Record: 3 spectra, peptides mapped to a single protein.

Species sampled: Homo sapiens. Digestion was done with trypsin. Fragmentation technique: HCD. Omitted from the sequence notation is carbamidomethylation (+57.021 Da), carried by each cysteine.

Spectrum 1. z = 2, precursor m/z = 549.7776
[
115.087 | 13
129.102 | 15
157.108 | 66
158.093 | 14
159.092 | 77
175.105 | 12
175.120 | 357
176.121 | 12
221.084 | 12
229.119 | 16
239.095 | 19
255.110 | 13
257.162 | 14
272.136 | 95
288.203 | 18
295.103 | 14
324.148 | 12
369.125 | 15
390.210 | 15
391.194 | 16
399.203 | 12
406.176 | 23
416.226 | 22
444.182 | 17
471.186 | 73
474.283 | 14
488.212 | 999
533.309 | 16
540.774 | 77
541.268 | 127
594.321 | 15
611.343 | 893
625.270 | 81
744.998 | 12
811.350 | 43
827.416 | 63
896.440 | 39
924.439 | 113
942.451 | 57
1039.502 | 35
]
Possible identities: {"RDTDHWLR": "99%"}
Assignments:
mz,ion
175.120,y1
288.203,y2
474.283,y3
611.343,y4
827.416,y6
942.451,y7
272.136,b2
488.212,b4
625.270,b5
811.350,b6
406.176,b6++
924.439,b7
157.108,y1-H2O
158.093,y1-NH3
594.321,y4-NH3
255.110,b2-NH3
471.186,b4-NH3
896.440,a7
540.774,parent-H2O++
541.268,parent-NH3++
324.148,internal HW
159.092,imm. W
176.121,y1 isotope

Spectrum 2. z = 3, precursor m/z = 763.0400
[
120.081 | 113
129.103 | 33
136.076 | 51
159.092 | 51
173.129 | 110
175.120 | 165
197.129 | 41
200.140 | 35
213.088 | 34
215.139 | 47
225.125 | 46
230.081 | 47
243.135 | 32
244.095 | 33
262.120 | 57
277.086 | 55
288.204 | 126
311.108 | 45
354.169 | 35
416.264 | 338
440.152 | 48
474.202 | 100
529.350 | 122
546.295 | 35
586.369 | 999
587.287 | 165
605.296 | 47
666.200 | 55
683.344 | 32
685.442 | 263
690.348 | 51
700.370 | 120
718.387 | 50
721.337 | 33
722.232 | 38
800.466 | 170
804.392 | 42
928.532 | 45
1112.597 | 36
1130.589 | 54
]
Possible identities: {"ETFNLLYM[Oxidation]ESDQDVGIQLR": "99%"}
Assignments:
mz,ion
175.120,y1
288.204,y2
416.264,y3
529.350,y4
586.369,y5
685.442,y6
800.466,y7
928.532,y8
1130.589,y10
605.296,b5
718.387,b6
213.088,b2-H2O
474.202,b4-H2O
587.287,b5-H2O
700.370,b6-H2O
244.095,internal DQ
262.120,internal FN
277.086,internal M[Oxidation]E
311.108,internal YM[Oxidation]
440.152,internal YM[Oxidation]E
120.081,imm. F
136.076,imm. Y

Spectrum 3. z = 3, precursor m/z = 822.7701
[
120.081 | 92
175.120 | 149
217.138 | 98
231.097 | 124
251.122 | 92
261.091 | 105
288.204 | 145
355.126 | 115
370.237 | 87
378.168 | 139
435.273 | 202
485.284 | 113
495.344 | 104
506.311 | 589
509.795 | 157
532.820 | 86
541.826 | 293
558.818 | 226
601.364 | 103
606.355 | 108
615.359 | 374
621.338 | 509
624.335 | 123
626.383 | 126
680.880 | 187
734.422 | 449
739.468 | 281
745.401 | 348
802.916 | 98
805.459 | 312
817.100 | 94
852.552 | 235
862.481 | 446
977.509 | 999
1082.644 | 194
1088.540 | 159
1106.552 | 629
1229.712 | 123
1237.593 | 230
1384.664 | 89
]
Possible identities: {"RKPIMIITEFMEN[Deamidated]GALDAFLR": "99%"}
Assignments:
mz,ion
175.120,y1
288.204,y2
435.273,y3
506.311,y4
621.338,y5
734.422,y6
805.459,y7
862.481,y8
977.509,y9
1106.552,y10
1237.593,y11
1384.664,y12
495.344,b4
626.383,b5
739.468,b6
370.237,b6++
852.552,b7
1082.644,b9
541.826,b9++
1229.712,b10
615.359,b10++
680.880,b11++
745.401,b12++
802.916,b13++
1088.540,y10-H2O
532.820,b9-H2O++
606.355,b10-H2O++
817.100,parent-NH3+++
231.097,internal TE
261.091,internal ME
378.168,internal TEF
120.081,imm. F

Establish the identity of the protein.
Ephrin type-A receptor 1 (EPHA1, P21709).

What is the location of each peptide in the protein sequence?
RDTDHWLR (75-82), ETFNLLYMESDQDVGIQLR (120-138), RKPIMIITEFMENGALDAFLR (695-715).

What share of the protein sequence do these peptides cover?
The protein has 976 residues and they cover 48 of them (5%).